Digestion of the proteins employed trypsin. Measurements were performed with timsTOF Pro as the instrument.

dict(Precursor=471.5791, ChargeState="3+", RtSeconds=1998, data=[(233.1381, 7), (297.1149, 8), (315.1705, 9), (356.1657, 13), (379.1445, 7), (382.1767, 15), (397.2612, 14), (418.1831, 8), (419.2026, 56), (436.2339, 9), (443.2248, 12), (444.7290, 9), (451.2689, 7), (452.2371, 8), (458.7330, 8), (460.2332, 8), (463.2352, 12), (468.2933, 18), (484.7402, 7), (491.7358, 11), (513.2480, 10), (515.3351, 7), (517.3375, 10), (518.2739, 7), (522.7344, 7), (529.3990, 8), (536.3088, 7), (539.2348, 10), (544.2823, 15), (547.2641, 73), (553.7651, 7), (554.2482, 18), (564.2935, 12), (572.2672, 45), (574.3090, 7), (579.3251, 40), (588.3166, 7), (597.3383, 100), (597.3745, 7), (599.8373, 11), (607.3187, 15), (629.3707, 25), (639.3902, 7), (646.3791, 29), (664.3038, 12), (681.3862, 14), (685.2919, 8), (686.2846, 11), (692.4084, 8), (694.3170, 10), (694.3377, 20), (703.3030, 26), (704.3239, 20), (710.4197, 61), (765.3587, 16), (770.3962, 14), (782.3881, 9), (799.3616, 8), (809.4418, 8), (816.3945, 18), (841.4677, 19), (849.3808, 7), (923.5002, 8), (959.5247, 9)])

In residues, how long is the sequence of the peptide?
Number of residues: 12.

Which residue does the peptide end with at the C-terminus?
Lysine, written K.

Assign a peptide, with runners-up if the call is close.
KDAQEMLEALHK (prob. 0.99)

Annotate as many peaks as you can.
* 397.2612 = y3
* 468.2933 = y4
* 597.3383 = y5
* 710.4197 = y6
* 841.4677 = y7
* 315.1705 = b3
* 443.2248 = b4
* 572.2672 = b5
* 703.3030 = b6
* 816.3945 = b7
* 451.2689 = y4-17
* 579.3251 = y5-18
* 692.4084 = y6-18
* 554.2482 = b5-18
* 685.2919 = b6-18
* 686.2846 = b6-17
* 799.3616 = b7-17

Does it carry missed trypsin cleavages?
n = 1; after K1.

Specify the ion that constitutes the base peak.
m/z 597.3383: y5, the last 5 residues (EALHK), charge 1+.

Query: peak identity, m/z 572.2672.
The signal at m/z 572.2672 corresponds to b5, namely the first 5 residues (KDAQE), charge 1+.

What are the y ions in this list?
y3, y4, y5, y6 and y7.